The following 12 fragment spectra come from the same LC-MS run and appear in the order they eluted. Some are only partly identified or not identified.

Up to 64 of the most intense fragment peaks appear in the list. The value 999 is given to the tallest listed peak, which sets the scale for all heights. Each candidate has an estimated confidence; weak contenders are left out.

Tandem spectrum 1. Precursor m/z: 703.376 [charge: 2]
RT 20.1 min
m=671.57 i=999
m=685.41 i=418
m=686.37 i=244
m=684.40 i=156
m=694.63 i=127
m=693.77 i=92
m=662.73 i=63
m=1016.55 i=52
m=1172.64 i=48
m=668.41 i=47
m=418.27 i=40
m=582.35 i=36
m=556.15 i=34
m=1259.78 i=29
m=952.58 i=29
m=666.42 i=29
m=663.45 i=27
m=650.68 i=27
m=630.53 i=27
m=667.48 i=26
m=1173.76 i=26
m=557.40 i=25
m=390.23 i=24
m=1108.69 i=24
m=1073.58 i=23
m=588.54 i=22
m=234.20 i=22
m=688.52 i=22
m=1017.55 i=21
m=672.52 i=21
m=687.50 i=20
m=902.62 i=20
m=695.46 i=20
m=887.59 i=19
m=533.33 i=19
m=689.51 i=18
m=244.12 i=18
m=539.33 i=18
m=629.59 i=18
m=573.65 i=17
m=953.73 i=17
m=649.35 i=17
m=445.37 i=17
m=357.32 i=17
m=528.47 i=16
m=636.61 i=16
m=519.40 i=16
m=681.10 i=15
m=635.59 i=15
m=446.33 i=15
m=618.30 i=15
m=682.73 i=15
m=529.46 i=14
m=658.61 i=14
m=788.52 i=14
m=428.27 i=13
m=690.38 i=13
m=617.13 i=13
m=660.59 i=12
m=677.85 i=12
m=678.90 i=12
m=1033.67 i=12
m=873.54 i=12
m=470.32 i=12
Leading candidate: RSLLGNM(+15.99)VEGVSK
Assignment confidence: high
Observed mass: 1404.737 Da | Residues the ladder does not order: R1-E9
Interpreted peaks: 234.20 is y2, 390.23 is y4, 694.63 is precursor-H2O 2+, 1016.55 is b9, 1017.55 is b9 isotope, 1073.58 is b10, 1172.64 is b11, 1173.76 is b11 isotope, 1259.78 is b12

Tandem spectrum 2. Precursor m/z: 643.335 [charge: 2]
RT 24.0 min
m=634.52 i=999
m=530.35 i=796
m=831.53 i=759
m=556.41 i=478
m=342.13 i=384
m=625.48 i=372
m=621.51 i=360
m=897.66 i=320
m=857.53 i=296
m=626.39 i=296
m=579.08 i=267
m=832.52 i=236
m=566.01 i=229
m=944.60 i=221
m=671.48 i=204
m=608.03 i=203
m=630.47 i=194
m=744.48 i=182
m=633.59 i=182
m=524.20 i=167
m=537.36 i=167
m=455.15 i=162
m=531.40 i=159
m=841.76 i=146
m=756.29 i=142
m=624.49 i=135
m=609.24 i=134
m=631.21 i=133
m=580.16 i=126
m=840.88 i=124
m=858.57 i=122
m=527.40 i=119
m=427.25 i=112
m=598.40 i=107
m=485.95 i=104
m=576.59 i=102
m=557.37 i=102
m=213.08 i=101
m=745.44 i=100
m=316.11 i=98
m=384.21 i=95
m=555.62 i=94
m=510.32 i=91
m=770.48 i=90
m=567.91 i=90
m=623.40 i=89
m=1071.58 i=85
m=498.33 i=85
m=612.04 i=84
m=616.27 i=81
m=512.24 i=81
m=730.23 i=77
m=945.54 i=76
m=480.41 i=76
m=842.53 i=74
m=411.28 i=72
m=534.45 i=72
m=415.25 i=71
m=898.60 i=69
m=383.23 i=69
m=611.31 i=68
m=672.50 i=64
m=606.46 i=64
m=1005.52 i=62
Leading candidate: (+26.02)-EGEISVDPTGKK
Assignment confidence: high
Observed mass: 1284.655 Da | Residues the ladder does not order: V6-D7, P8-K12
Interpreted peaks: 213.08 is b2, 342.13 is b3, 415.25 is y4-H2O, 427.25 is a4, 455.15 is b4, 524.20 is b5-H2O, 530.35 is y5, 531.40 is y5 isotope, 537.36 is y10 2+, 566.01 is y11 2+, 623.40 is b6-H2O, 634.52 is precursor-H2O 2+, 744.48 is y7, 745.44 is y7 isotope, 756.29 is b7, 831.53 is y8, 832.52 is y8 isotope, 944.60 is y9, 945.54 is y9 isotope

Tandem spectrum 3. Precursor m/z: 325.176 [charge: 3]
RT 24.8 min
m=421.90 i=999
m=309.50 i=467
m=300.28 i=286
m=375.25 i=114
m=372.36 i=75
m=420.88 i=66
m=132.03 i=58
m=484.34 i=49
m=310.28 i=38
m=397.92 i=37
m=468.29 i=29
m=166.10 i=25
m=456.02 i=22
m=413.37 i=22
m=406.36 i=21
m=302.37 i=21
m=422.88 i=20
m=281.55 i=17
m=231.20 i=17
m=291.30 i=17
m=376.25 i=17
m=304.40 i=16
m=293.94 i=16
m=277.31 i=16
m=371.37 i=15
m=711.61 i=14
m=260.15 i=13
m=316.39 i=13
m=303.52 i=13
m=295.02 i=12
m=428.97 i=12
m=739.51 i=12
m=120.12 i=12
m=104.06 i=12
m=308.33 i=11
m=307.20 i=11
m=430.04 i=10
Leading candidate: not identified
Observed mass: 972.506 Da

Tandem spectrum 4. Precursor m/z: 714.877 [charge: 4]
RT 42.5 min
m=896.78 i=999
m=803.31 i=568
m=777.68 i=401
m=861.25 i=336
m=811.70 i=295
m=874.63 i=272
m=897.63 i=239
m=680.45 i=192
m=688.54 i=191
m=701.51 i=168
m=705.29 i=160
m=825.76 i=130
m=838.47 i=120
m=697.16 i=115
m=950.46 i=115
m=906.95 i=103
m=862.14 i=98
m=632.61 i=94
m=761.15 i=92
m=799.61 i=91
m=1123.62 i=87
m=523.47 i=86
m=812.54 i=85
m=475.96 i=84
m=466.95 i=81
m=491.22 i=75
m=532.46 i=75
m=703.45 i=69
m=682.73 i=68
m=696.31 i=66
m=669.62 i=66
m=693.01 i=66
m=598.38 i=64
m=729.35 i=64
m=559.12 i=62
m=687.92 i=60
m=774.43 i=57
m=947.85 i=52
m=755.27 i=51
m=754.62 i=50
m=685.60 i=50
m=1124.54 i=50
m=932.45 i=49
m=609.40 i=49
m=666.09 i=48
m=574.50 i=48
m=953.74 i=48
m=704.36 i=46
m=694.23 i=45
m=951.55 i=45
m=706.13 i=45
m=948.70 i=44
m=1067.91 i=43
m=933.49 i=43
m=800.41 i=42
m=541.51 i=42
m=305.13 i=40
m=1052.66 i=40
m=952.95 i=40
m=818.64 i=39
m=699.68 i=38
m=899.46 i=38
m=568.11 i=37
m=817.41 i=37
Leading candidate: HPGFAVLNN(+0.98)IAVTQEGRPLFEN(+0.98)RFK
Assignment confidence: very low
Lower-ranked matches: HPGFAVLN(+0.98)NIAVTQEGRPLFEN(+0.98)RFK - very low; HPGFAVLNNIAVTQ(+0.98)EGRPLFEN(+0.98)RFK - very low; HPGFAVLNN(+0.98)IAVTQ(+0.98)EGRPLFENRFK - very low
Same sequence; the site is what is uncertain.
Observed mass: 2855.479 Da
Interpreted peaks (top candidate): 609.40 is b6, 761.15 is y12 2+, 803.31 is b22 3+, 811.70 is y13 2+, 825.76 is b16 2+, 861.25 is y14 2+, 896.78 is y15 2+, 953.74 is y16 2+

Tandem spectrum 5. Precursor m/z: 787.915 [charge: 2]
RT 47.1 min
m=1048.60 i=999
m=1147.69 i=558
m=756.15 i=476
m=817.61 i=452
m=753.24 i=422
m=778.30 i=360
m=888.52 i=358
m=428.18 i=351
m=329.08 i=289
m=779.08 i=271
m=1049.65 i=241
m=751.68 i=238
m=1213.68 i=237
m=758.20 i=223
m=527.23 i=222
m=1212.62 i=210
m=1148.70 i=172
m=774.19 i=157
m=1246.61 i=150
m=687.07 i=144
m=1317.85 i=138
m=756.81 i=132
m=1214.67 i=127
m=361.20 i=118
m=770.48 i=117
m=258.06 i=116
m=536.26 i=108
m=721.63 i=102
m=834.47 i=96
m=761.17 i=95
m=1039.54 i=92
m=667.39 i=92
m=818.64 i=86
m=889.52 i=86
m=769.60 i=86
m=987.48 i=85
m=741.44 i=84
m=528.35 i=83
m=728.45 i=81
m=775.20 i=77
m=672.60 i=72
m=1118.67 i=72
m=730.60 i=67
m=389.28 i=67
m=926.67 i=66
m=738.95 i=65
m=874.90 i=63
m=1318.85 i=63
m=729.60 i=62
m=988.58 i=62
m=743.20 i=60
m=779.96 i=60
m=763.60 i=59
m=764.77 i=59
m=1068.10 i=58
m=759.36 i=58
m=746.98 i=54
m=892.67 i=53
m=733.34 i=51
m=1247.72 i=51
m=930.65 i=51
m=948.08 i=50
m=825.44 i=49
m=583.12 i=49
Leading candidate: (+57.02)-AEAVVC(+57.02)APALFLEK
Assignment confidence: low
Lower-ranked matches: AE(+57.02)AVVC(+57.02)APALFLEK - very low
Same sequence; the site is what is uncertain.
Observed mass: 1573.815 Da
Interpreted peaks (top candidate): 258.06 is b2, 329.08 is b3, 389.28 is y3, 428.18 is b4, 527.23 is b5, 528.35 is b5 isotope, 536.26 is y4, 687.07 is b6, 758.20 is b7, 759.36 is b7 isotope, 817.61 is y7, 818.64 is y7 isotope, 888.52 is y8, 889.52 is y8 isotope, 1039.54 is b10, 1048.60 is y9, 1049.65 is y9 isotope, 1147.69 is y10, 1148.70 is y10 isotope, 1246.61 is y11, 1247.72 is y11 isotope, 1317.85 is y12, 1318.85 is y12 isotope

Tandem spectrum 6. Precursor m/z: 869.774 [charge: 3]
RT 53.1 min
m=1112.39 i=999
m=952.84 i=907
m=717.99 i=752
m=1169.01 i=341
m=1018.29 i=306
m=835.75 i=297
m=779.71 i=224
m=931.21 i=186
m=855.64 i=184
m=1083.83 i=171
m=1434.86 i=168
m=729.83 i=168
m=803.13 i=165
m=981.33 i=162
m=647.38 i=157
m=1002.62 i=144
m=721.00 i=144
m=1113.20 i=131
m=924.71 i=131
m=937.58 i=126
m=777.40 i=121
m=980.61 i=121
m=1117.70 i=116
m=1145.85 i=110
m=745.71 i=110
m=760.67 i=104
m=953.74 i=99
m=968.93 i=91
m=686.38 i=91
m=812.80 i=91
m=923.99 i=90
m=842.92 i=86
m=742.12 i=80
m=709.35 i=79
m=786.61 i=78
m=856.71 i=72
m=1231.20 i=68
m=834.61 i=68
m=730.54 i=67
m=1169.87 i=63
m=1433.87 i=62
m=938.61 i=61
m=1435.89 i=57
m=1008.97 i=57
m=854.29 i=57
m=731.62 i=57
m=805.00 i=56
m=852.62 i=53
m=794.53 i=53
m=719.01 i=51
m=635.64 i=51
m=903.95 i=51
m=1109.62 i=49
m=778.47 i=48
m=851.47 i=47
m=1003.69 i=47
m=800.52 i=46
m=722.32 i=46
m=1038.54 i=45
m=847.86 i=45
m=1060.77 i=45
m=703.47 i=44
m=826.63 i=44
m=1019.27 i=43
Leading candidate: GNVLGMMPHPERAVDELLGSADGLK with an M+1 precursor
Assignment confidence: very high
Observed mass: 2606.300 Da (M+1 peak) | Residues the ladder does not order: G1-N2, P10-V14, E16-L17, G19-D22, G23-K25
Interpreted peaks: 647.38 is y7, 686.38 is b7-NH3, 703.47 is b7, 742.12 is y21 3+, 745.71 is b14 2+, 760.67 is y8, 779.71 is y22 3+, 800.52 is b8, 803.13 is b15 2+, 812.80 is y23 3+, 835.75 is y16 2+, 855.64 is y9-H2O, 856.71 is y9-H2O isotope, 903.95 is y17 2+, 923.99 is b17 2+, 937.58 is b9, 938.61 is b9 isotope, 952.84 is y18 2+, 980.61 is b18 2+, 1002.62 is y10, 1003.69 is y10 isotope, 1018.29 is y19 2+, 1083.83 is y20 2+, 1112.39 is y21 2+, 1117.70 is y11, 1145.85 is b22 2+, 1169.01 is y22 2+

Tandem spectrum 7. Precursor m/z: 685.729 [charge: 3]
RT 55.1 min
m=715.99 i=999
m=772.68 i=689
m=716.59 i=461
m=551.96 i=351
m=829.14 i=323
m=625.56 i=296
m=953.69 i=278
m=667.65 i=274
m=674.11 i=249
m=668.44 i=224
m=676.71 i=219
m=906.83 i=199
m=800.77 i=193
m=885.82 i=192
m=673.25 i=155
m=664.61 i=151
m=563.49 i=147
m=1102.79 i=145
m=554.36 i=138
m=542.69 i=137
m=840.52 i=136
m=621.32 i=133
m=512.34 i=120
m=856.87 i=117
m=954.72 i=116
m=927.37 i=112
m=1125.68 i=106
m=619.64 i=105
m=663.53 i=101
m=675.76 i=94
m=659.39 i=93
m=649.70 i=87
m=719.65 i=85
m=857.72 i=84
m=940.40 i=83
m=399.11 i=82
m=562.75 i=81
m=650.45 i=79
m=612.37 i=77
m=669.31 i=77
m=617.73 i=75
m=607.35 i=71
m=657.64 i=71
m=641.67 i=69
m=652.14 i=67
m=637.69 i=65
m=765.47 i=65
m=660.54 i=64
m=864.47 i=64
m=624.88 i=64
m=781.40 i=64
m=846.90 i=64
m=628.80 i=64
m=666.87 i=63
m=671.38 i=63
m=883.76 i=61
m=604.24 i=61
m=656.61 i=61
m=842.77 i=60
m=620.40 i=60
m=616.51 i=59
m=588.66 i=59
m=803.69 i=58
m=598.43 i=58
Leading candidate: ADVLLLGPQ(+0.98)VRYMLPQLK
Assignment confidence: low
Lower-ranked matches: ADVLLLGPQVRYMLPQ(+0.98)LK - very low
Same sequence; the site is what is uncertain.
Observed mass: 2054.165 Da
Interpreted peaks (top candidate): 399.11 is b4, 512.34 is b5, 598.43 is y5, 607.35 is b6-H2O, 625.56 is b6, 715.99 is y12 2+, 772.68 is y13 2+, 829.14 is y14 2+, 885.82 is y15 2+

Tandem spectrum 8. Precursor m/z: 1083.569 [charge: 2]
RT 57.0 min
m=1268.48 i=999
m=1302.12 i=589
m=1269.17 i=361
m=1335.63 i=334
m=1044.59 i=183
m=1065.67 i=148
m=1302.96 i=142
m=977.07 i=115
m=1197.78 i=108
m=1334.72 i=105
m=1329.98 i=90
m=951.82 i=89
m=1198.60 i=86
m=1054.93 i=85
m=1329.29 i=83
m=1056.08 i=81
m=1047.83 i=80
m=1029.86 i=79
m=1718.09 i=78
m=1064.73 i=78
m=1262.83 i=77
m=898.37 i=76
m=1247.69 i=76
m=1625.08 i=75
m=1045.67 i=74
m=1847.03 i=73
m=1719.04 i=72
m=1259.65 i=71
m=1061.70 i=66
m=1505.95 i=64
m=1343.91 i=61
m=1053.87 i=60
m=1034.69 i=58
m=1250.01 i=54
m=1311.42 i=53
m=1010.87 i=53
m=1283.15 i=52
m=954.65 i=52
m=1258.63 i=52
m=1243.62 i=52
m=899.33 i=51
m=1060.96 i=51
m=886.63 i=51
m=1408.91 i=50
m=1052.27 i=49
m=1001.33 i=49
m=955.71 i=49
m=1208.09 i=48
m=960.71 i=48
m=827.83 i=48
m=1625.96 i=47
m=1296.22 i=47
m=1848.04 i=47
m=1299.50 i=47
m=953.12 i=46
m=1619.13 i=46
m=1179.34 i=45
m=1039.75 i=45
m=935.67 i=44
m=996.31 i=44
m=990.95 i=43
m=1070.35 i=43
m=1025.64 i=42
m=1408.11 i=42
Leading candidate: no peptide assigned
Observed mass: 2165.123 Da

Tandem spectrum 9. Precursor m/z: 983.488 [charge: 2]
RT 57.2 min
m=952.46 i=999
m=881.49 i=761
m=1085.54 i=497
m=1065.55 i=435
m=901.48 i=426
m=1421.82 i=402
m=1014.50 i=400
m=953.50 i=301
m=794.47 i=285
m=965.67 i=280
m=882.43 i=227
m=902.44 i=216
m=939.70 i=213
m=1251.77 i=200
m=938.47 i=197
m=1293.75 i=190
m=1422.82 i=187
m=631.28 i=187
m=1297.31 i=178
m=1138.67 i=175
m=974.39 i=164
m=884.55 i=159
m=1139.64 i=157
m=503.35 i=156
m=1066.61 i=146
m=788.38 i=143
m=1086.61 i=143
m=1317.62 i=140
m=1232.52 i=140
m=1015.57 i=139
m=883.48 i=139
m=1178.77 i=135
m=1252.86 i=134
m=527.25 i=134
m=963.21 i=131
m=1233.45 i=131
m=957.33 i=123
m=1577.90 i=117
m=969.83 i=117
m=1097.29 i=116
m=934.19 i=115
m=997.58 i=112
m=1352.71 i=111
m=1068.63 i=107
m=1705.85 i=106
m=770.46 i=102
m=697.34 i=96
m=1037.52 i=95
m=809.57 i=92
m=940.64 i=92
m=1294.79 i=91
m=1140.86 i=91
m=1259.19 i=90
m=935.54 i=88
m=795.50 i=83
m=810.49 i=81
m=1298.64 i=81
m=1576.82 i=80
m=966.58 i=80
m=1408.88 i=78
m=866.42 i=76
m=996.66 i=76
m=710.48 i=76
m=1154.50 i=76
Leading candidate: (+57.02)-DTGTIQDLLASYQLENK
Assignment confidence: very low
Lower-ranked matches: D(+57.02)TGTIQDLLASYQLENK - very low
Same sequence; the site is what is uncertain.
Observed mass: 1964.961 Da
Interpreted peaks (top candidate): 503.35 is y4, 527.25 is b5-H2O, 631.28 is y5, 770.46 is b7-H2O, 788.38 is b7, 794.47 is y6, 795.50 is y6 isotope, 881.49 is y7, 882.43 is y7 isotope, 884.55 is b8-NH3, 901.48 is b8, 902.44 is b8 isotope, 935.54 is y8-NH3, 952.46 is y8, 953.50 is y8 isotope, 974.39 is precursor-H2O 2+, 996.66 is b9-H2O, 997.58 is b9-NH3, 1014.50 is b9, 1015.57 is b9 isotope, 1065.55 is y9, 1066.61 is y9 isotope, 1068.63 is b10-NH3, 1085.54 is b10, 1086.61 is b10 isotope, 1154.50 is b11-H2O, 1178.77 is y10, 1293.75 is y11, 1294.79 is y11 isotope, 1317.62 is b12-H2O, 1421.82 is y12, 1422.82 is y12 isotope, 1576.82 is b14, 1705.85 is b15

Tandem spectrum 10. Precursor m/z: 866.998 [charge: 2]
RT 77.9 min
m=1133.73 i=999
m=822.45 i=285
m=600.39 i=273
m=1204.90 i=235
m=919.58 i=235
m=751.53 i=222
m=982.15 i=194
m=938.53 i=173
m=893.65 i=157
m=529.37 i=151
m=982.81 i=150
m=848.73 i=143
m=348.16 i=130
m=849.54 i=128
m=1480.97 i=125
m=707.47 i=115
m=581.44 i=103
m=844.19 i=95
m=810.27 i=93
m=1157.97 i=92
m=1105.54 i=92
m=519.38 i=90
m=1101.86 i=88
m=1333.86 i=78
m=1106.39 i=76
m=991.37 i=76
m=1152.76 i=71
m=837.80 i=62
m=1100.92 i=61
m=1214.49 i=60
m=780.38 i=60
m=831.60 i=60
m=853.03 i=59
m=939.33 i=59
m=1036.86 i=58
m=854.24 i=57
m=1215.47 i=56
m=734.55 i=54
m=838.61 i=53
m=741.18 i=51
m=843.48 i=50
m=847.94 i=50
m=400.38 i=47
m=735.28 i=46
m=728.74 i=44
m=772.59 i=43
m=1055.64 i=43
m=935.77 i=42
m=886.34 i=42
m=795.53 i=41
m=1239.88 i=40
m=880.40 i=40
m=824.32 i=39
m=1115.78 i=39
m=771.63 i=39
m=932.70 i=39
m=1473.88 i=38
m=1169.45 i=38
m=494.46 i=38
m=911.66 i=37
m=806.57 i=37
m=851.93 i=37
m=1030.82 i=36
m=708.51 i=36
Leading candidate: (+26.02)-LLFEAPTIAGISAYLK
Assignment confidence: high
Observed mass: 1731.981 Da | Residues the ladder does not order: L1-L2, P6-T7, G10-I11, A13-Y14, L15-K16
Interpreted peaks: 400.38 is b3, 494.46 is y4, 529.37 is b4, 581.44 is y5, 600.39 is b5, 734.55 is y7-NH3, 741.18 is y14 2+, 751.53 is y7, 822.45 is y8, 893.65 is b8-H2O, 911.66 is b8, 935.77 is y9, 982.81 is b9, 1115.78 is y11-H2O, 1133.73 is y11, 1152.76 is b11, 1204.90 is y12, 1239.88 is b12, 1333.86 is y13, 1473.88 is b14, 1480.97 is y14

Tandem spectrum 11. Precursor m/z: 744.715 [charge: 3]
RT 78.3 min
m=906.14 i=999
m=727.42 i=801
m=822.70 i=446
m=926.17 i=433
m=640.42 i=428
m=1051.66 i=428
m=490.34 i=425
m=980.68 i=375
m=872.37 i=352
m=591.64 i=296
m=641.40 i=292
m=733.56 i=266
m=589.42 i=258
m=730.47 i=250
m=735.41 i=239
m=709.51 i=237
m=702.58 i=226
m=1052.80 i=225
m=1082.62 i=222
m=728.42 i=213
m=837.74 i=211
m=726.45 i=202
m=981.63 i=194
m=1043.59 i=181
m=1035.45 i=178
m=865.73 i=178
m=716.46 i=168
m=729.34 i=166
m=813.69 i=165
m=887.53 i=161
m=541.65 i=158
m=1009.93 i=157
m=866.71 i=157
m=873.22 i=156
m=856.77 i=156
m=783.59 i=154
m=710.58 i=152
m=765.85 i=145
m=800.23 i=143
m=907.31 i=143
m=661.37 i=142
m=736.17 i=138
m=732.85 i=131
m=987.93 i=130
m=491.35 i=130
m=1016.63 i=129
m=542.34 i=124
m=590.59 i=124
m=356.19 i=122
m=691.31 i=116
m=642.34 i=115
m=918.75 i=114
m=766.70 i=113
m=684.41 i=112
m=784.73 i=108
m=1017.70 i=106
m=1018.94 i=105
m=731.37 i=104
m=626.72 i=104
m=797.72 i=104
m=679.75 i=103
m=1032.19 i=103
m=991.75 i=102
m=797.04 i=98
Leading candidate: (+26.02)-VATDNLSPEEVADYIVETLK
Assignment confidence: moderate
Observed mass: 2231.123 Da
Interpreted peaks: 490.34 is y4, 491.35 is y4 isotope, 589.42 is y5, 590.59 is y5 isotope, 591.64 is b11 2+, 640.42 is b6 or y11 2+, 684.41 is b13 2+ or y6-H2O, 702.58 is y6, 727.42 is b7, 728.42 is b7 isotope, 765.85 is b14 2+, 797.04 is y14 2+, 822.70 is b15 2+, 865.73 is y7, 872.37 is b16 2+, 980.68 is y8, 981.63 is y8 isotope, 1043.59 is b19 2+, 1051.66 is y9, 1052.80 is y9 isotope, 1082.62 is b10

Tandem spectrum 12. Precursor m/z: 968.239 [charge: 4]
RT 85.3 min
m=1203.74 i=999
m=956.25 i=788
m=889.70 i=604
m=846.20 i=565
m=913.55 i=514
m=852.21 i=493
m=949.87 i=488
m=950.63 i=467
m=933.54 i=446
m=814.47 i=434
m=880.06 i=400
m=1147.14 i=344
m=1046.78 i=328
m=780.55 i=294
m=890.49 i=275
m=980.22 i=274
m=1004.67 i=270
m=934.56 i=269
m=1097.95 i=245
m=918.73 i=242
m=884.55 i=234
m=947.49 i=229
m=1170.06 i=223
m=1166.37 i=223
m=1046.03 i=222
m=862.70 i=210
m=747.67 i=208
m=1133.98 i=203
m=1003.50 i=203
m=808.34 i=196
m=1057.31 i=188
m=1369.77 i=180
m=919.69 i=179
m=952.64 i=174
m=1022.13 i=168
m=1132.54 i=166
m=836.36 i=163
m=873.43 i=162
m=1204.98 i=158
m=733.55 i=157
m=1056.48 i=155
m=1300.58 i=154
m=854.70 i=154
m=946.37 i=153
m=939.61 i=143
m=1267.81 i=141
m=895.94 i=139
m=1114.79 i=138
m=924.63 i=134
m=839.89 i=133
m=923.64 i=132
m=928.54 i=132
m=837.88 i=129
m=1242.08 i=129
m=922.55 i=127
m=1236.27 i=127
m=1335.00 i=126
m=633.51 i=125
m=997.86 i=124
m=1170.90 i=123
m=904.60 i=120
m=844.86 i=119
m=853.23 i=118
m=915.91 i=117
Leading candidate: KDGQTEMVAVSGGFVEVRPDHVTILAQAAETAEGIDK with an M+1 precursor
Assignment confidence: moderate
Lower-ranked matches: KDGQ(+0.98)TEMVAVSGGFVEVRPDHVTILAQAAETAEGIDK - very low
Observed mass: 3868.927 Da (M+1 peak)
Interpreted peaks (top candidate): 733.55 is y7, 814.47 is b23 3+, 852.21 is b24 3+, 862.70 is y8, 913.55 is b26 3+, 933.54 is y9, 934.56 is y9 isotope, 946.37 is b18 2+, 956.25 is b27 3+, 1004.67 is y10, 1132.54 is y11, 1203.74 is y12 or b12

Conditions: The sample originates from Bacillus subtilis subsp. subtilis str. 168. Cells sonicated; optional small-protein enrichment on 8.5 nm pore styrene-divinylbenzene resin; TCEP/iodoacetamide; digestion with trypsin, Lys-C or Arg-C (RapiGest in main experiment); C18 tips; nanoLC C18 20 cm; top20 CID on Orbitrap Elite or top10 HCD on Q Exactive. Sample details: strain: 168 trp+; material: cells (intracellular proteins); extract: Lys-C digest; method: LTQ Orbitrap Elite, CID. The protein sample was treated with trypsin for digestion. How were the ions fragmented? By CID. Fragments were measured at unit resolution, so match them within 0.5 m/z.